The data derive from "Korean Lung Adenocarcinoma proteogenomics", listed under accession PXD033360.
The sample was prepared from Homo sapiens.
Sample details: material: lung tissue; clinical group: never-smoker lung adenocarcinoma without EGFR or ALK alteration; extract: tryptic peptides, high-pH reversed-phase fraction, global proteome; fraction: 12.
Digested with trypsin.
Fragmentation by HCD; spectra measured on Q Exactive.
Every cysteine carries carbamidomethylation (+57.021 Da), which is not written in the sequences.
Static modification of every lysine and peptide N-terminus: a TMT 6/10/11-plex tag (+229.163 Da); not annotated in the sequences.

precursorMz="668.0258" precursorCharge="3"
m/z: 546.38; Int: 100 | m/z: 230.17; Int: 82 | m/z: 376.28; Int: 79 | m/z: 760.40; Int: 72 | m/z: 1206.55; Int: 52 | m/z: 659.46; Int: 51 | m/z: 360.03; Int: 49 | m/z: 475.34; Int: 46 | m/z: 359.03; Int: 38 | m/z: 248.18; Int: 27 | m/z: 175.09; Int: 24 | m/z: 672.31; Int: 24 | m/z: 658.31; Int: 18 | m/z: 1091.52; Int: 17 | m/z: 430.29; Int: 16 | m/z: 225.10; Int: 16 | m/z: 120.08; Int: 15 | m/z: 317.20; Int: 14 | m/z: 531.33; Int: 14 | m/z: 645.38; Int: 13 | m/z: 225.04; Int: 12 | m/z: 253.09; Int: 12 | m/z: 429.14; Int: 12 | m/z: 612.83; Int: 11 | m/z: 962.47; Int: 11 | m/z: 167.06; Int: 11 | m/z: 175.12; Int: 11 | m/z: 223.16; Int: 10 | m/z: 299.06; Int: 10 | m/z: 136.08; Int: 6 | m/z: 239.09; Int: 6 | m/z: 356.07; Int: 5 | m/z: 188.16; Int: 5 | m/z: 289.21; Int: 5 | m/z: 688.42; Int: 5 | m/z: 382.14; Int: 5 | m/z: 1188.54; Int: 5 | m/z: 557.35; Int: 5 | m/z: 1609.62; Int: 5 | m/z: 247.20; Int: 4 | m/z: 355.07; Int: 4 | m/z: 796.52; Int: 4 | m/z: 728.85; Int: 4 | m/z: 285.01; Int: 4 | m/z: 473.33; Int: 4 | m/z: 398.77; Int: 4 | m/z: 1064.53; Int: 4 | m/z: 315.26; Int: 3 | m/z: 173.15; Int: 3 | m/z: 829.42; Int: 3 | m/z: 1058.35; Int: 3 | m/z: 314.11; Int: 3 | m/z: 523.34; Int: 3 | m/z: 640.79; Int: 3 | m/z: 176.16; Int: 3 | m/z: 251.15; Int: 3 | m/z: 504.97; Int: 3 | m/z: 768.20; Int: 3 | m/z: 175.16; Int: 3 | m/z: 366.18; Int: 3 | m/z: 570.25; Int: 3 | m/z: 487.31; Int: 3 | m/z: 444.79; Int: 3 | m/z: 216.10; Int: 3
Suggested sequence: SLTNDW(+15.99)EDHLAVK [fairly high]
Precursor mass error: -0.9 ppm | Bonds covered: 12 of 12
Matched peaks:
376.28,y1
475.34,y2
546.38,y3
659.46,y4
796.52,y5
398.77,y5²⁺
317.20,b1
430.29,b2
531.33,b3
645.38,b4
760.40,b5
962.47,b6
1091.52,b7
1206.55,b8
672.31,b9²⁺
728.85,b10²⁺
612.83,y8-H2O²⁺
1188.54,b8-H2O
289.21,a1
216.10,internal TN
223.16,internal HL-CO
225.10,internal DH-CO
251.15,internal HL
253.09,internal DH
366.18,internal DHL
382.14,internal EDH
230.17,whole tag